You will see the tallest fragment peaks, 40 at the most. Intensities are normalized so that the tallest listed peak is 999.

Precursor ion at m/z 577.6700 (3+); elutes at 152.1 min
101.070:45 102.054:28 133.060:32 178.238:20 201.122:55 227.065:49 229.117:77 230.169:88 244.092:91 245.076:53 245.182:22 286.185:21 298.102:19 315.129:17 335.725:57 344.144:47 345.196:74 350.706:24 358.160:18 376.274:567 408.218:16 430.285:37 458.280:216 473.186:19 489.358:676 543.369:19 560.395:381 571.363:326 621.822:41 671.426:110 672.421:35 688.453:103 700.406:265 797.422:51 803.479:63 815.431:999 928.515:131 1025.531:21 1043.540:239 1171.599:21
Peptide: [+229.1629]-DILEDLDQALK[+229.1629]
Confidence: 0.99
Modifications: a TMT 6/10/11-plex tag on the N-terminus and a TMT 6/10/11-plex tag on K11
Formula: C71[13C]8H133N15[15N]2O25
Calculated monoisotopic mass: 1729.9868 Da
Precursor error: +0.8 ppm
Intensity explained: 95%
Bonds covered: 10 of 10
Source protein: Cystathionine gamma-lyase (CTH, A0ABI7Y2U1)
Position in protein: 385-395
Measured neutral mass: 1729.988 Da
Annotation:
  101.070 Q immonium
  102.054 E immonium
  201.122 int DL-CO
  227.065 int ED-H2O
  229.117 int DL
  230.169 tag ion
  244.092 int DQ
  245.076 int ED
  245.182 y2^2+
  315.129 int DQA
  344.144 int DLD
  345.196 b1
  358.160 int LED
  376.274 y1
  430.285 a2
  458.280 b2
  473.186 int EDLD
  489.358 y2
  543.369 a3
  560.395 y3
  571.363 b3
  671.426 y4-NH3
  688.453 y4
  700.406 b4
  797.422 b5-H2O
  803.479 y5
  815.431 b5
  928.515 b6
  1025.531 b7-H2O
  1043.540 b7
  1171.599 b8

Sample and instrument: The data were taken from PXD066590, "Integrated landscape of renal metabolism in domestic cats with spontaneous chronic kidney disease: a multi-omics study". Sample organism: Felis catus. Experimental condition: material: kidney cortex. Enzymatic digestion was performed using trypsin. The experiment used Orbitrap Fusion Lumos as its mass spectrometer.